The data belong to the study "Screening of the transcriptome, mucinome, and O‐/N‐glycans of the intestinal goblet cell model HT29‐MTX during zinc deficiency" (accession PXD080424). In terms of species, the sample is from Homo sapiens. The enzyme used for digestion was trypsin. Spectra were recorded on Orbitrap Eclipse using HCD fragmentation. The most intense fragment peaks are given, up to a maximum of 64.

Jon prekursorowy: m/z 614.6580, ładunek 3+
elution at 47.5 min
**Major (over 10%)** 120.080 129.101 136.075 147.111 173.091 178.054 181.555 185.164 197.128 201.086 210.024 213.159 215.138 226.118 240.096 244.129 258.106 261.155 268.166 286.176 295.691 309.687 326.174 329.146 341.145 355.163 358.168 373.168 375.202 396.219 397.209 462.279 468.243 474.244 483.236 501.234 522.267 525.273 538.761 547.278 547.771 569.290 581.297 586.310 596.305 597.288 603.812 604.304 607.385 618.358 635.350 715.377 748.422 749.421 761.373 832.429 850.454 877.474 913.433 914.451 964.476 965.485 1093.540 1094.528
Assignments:
635.350  y5
522.267  y4
129.101  y1-H2O
749.421  b7
375.202  y3
547.278  y9²⁺
1094.528  b10
547.771  b10²⁺
1093.540  y9
748.422  y6
261.155  y2
604.304  b11²⁺
244.129  y2-NH3
462.279  b4
358.168  y3-NH3
197.128  int PV
965.485  b9
538.761  b10-H2O²⁺
147.111  y1
120.080  immonium F
850.454  b8
309.687  b6²⁺
877.474  y7
474.244  b9-H2O²⁺
Likeliest peptide: KPVHGVMTN(deam)EIIFNNK (firm)
Molecular formula: C82H132N22O24S
Monoisotopic mass: 1840.9506 Da
Cleavages seen: 11 of 15
Source protein: Mucin-5AC (MUC5AC, P98088)
Measured neutral mass: 1840.952 Da